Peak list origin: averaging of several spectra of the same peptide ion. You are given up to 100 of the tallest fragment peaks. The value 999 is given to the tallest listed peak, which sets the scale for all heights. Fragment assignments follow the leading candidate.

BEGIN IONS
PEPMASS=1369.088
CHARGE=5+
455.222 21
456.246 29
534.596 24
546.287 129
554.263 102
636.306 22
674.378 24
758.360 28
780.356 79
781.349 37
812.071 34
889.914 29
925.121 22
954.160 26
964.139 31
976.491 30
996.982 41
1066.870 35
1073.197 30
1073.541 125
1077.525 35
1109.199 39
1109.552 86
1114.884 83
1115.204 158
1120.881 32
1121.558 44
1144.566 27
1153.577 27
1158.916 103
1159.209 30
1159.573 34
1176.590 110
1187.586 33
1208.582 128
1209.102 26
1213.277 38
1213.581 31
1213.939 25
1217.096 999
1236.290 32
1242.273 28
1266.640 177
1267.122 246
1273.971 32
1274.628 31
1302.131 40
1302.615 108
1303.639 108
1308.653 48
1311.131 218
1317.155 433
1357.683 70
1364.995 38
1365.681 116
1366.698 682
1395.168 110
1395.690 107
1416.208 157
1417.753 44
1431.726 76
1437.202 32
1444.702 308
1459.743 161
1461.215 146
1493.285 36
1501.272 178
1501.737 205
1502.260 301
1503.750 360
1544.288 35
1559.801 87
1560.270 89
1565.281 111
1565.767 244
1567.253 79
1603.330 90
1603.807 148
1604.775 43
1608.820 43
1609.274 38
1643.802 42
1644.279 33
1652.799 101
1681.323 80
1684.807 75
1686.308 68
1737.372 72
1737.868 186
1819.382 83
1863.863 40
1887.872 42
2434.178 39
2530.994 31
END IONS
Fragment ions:
y5	546.287
y6	674.378
y22 2+	1217.096
y23 2+	1266.640
y24 2+	1317.155
y25 2+	1366.698
y26 2+	1416.208
y27 2+	1459.743
y29 2+	1559.801
y30 2+	1603.330
y31 2+	1684.807
b4	554.263
b6	780.356
b8	976.491
b9	1077.525
b10	1176.590
b16 2+	889.914
b18 2+	996.982
b24 2+	1311.131
b26 2+	1395.168
b27 2+	1444.702
b28 2+	1501.272
b29 2+	1565.281
b30 2+	1608.820
b32 3+	1120.881
b33 2+	1737.372
b37 3+	1308.653
y10-NH3	1121.558
y16-NH3	1887.872
y22-NH3 2+	1208.582
y25-H2O 2+	1357.683
b10-NH3	1159.573
b12-H2O	1431.726
b21-H2O 2+	1109.552
b24-H2O 2+	1302.131
b24-NH3 2+	1302.615
b31-NH3 2+	1643.802
prec-NH3 5+	1365.681
b6 isotope	781.349
y22-NH3 2+ isotope	1209.102
y23 2+ isotope	1267.122
b26 2+ isotope	1395.690
b29 2+ isotope	1565.767
y30 2+ isotope	1603.807
b31-NH3 2+ isotope	1644.279
b33 2+ isotope	1737.868
Candidate: KDYFPEPVTVSWNSGALTSGVHTFPAVLQSSGLYSLSSVVTVPSSSLGTQTYIC(cam)NVNHKPSNTK, probability 90%
Modifications: carbamidomethylation on C54
Molecular formula: C305H471N79O98S
Intensity explained: 67%
Backbone bonds with an ion: 25 of 63
Order not fixed by the main ion series: K1-F4, P5-E6, P7-V8, S11-A16, L17-T18, S19-F24, P25-A26, S31-G32, L36-S37, P43-H58, P60-K64

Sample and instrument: Fragmentation was done with HCD.